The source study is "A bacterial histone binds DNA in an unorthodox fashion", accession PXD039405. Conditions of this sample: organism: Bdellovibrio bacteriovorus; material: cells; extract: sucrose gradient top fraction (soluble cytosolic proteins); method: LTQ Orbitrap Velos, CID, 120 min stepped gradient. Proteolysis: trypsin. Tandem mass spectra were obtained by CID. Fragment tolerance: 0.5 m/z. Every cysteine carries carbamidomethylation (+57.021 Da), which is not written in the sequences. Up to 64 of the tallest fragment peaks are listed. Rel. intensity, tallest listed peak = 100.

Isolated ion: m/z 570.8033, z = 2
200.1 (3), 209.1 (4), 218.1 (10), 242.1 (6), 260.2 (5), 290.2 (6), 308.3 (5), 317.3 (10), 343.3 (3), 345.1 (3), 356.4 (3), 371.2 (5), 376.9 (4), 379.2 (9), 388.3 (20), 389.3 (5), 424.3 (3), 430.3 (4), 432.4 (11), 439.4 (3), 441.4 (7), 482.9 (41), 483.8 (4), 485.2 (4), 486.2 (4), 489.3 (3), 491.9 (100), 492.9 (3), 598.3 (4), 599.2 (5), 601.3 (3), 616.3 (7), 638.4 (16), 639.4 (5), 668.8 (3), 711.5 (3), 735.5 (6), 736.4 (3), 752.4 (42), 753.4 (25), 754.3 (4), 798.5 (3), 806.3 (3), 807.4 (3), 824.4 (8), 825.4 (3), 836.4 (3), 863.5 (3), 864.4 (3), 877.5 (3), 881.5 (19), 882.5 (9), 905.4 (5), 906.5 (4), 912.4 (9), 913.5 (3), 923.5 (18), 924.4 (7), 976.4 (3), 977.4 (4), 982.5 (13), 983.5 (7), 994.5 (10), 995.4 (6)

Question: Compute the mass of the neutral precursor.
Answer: 1139.592 Da, obtained as 2 × (m/z − 1.00728).

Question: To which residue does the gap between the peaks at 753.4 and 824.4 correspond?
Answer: The two peaks differ by 71.0; this matches alanine (A), residue mass 71.0.

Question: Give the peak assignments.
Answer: 218.1 y2, 317.3 y3, 388.3 y4, 638.4 y6, 752.4 y7, 881.5 y8, 982.5 y9, 491.9 y9++, 260.2 b3, 616.3 b6, 753.4 b7, 824.4 b8, 923.5 b9, 994.5 b10, 200.1 y2-H2O, 863.5 y8-H2O, 432.4 y8-H2O++, 482.9 y9-H2O++, 242.1 b3-H2O, 485.2 b5-H2O, 598.3 b6-H2O, 599.2 b6-NH3, 806.3 b8-H2O, 807.4 b8-NH3, 905.4 b9-H2O, 976.4 b10-H2O, 977.4 b10-NH3, 389.3 y4 M+1, 639.4 y6 M+1, 754.3 b7 M+1, 825.4 b8 M+1, 882.5 y8 M+1, 924.4 b9 M+1, 983.5 y9 M+1, 995.4 b10 M+1

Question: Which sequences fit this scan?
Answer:
* SATENIHAVAK | 99%

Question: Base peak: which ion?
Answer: The peak at m/z 491.9 is the ion y9++, which here means the last 9 residues (TENIHAVAK), charge 2+.